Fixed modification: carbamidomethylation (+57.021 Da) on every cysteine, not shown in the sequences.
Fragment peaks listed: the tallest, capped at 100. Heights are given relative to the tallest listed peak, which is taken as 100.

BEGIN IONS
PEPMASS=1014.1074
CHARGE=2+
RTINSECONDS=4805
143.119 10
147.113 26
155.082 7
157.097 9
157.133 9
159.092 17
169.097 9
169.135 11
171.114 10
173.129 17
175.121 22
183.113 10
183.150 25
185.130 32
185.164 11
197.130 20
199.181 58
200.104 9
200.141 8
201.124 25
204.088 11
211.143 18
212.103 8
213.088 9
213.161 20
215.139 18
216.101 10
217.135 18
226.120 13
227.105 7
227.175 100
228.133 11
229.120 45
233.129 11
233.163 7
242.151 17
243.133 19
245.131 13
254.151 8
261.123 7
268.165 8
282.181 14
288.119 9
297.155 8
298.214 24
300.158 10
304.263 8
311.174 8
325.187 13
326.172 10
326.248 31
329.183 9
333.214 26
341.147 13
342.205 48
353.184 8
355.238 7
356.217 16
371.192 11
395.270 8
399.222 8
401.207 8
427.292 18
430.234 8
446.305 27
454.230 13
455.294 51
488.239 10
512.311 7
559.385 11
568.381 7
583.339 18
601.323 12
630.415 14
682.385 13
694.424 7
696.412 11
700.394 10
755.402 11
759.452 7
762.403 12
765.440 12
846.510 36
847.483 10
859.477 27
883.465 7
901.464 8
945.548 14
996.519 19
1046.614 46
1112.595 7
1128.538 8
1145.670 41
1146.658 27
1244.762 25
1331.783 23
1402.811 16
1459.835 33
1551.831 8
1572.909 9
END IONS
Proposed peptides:
- IIVELGASVVTVSEAIISVK (0.99)
Calculated monoisotopic mass: 2026.1926 Da
Precursor mass error: +3.8 ppm
Explained intensity: 46%
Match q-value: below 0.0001
Protein: Mucin-6 (MUC6, Q6W4X9)
Order taken from the database: S18-V19
Ions assigned:
  147.11 y1
  333.21 y3
  446.31 y4
  559.39 y5
  630.42 y6
  759.45 y7
  846.51 y8
  945.55 y9
  1046.61 y10
  1145.67 y11
  1244.76 y12
  1331.78 y13
  1402.81 y14
  1459.84 y15
  1572.91 y16
  227.18 b2
  326.25 b3
  455.29 b4
  568.38 b5
  765.44 b8-H2O
  199.18 a2
  427.29 a4
  242.15 internal LGA
  288.12 internal SEA
  298.21 internal AII
  300.16 internal ELG
  329.18 internal LGAS
  342.21 internal IVE
  371.19 internal ELGA
  399.22 internal VELG

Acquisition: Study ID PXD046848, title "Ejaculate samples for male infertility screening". The sample comes from Homo sapiens. Sample conditions: material: spermatozoa; clinical group: healthy normozoospermic fertile. The peptides come from proteins digested with trypsin. Mass spectrometer used: Q Exactive HF.